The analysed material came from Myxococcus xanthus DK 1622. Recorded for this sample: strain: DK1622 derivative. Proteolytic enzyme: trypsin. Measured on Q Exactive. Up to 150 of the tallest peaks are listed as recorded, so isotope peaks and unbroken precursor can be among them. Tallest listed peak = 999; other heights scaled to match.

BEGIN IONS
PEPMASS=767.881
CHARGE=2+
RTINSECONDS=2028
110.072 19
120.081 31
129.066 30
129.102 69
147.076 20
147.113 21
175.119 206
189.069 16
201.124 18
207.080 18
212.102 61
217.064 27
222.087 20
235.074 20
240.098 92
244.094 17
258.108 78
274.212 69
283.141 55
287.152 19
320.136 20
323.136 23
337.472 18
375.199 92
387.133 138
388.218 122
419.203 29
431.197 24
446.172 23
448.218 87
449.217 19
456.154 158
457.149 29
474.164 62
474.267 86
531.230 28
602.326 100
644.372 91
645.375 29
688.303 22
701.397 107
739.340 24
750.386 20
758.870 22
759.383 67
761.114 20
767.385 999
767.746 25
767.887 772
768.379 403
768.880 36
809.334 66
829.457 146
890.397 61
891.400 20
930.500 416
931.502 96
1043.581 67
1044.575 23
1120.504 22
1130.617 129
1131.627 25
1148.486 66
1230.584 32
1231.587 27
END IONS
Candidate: EQM(ox)SLTQVQVAER
Conf.: 99%
Lower-ranked matches: none
Formula: C62H107N19O24S | Matched intensity: 34% | Bond coverage: 10 of 12 | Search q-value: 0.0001 | Protein: DNA-binding protein (MXAN_1894, Q1DB34) | Species: Myxococcus xanthus | Measured neutral mass: 1533.747 Da | Order taken from the database: E1-Q2, A11-E12
Fragment assignments: 175.119: y1, 375.199: y3, 474.267: y4, 602.326: y5, 701.397: y6, 829.457: y7, 930.500: y8, 1043.581: y9, 1130.617: y10, 258.108: b2, 240.098: b2-H2O, 387.133: b3-H2O, 474.164: b4-H2O, 688.303: b6-H2O, 758.870: p-H2O(2+), 201.124: int SL, 207.080: int M(ox)S-CO, 217.064: int M(ox)S-H2O, 235.074: int M(ox)S, 931.502: y8 M+1, 1044.575: y9 M+1, 1131.627: y10 M+1